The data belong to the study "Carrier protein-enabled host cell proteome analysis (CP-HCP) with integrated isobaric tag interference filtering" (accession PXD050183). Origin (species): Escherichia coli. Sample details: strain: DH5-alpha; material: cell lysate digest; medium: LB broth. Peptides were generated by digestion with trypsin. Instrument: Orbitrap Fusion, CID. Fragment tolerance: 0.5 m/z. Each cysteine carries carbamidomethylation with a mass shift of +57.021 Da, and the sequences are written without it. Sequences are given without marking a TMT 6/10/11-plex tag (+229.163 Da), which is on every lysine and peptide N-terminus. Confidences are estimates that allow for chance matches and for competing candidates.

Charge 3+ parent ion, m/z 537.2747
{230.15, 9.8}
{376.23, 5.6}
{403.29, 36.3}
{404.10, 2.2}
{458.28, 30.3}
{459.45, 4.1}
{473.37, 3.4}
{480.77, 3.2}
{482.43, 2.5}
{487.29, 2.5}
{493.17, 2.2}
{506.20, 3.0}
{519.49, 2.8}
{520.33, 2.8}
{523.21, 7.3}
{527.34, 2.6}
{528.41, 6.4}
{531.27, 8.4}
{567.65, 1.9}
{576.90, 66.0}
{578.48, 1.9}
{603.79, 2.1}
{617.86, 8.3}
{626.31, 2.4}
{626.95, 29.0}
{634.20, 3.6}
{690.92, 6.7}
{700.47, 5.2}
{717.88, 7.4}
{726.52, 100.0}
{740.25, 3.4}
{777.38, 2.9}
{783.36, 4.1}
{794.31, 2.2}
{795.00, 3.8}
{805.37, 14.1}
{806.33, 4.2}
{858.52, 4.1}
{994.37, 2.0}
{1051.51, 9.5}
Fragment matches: 376.23 y1 | 527.34 y2 | 576.90 y7^2+ | 634.20 y8^2+ | 458.28 b2 | 617.86 b8^2+ | 403.29 y4^2+ or b5^2+ | 805.37 y4 or b5 | 531.27 parent-H2O^3+ | 459.45 b2 M+1
Assignment: IDMSEFMEK, carrying a sodium ion in place of a proton (+21.982 Da) at an undetermined site - 0.90
From protein: Chaperone protein ClpB (clpB, P63285); Species: Escherichia coli